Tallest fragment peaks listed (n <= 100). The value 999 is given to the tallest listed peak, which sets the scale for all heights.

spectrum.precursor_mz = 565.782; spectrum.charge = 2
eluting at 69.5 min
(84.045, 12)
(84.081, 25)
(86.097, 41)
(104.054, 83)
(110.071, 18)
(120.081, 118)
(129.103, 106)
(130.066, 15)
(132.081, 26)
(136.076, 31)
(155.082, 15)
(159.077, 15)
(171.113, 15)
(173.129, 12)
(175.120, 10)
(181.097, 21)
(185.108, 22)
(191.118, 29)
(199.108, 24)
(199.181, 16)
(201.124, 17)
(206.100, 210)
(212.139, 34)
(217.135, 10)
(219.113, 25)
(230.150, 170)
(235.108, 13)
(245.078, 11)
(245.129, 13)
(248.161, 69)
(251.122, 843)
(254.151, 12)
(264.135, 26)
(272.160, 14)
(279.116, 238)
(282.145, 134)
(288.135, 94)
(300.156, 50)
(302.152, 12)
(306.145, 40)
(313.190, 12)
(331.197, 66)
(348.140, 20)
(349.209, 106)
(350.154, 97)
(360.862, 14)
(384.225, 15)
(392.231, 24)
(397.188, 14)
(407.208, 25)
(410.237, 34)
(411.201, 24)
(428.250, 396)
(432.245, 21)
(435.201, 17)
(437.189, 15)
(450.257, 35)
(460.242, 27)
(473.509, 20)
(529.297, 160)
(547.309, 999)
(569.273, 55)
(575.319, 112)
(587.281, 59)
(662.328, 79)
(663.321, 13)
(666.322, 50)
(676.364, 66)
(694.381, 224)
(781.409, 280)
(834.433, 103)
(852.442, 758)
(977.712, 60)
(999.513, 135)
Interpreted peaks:
y5: 547.309
a2: 251.122
y8: 852.442
int PTTK: 428.250
y7: 781.409
b2: 279.116
y6: 694.381
y2-H2O: 230.150
y5-H2O: 529.297
y9: 999.513
int PTT-H2O: 282.145
imm(F): 120.081
y3: 349.209
y8-H2O: 834.433
b3: 350.154
int FAS-H2O: 288.135
imm(M): 104.054
y2: 248.161
y3-H2O: 331.197
y6-H2O: 676.364
int PTT: 300.156
int FAS: 306.145
y4: 450.257
int FA-CO: 191.118
int FA: 219.113
imm(K-NH3): 84.081
int PT: 199.108
int PT-H2O: 181.097
y4-H2O: 432.245
int AS: 159.077
b4: 437.189
int PT-CO: 171.113
int FP: 245.129
int SF: 235.108
int FP-CO: 217.135
Top candidate: MFASFPTTKT, probability 0.99
Mods: none | Elemental formula: C52H79N11O15S | Matched intensity: 80% | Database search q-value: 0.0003 | Neutral mass: 1129.549 Da

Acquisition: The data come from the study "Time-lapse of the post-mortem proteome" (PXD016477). Species: Mus musculus. Conditions of this sample: strain: CBB6F1; material: mandible (dentary); genotype: wild type; treatment: post-mortem at 21 °C; time: 24 h post-mortem. Protein cleavage by trypsin. Recorded on Q Exactive.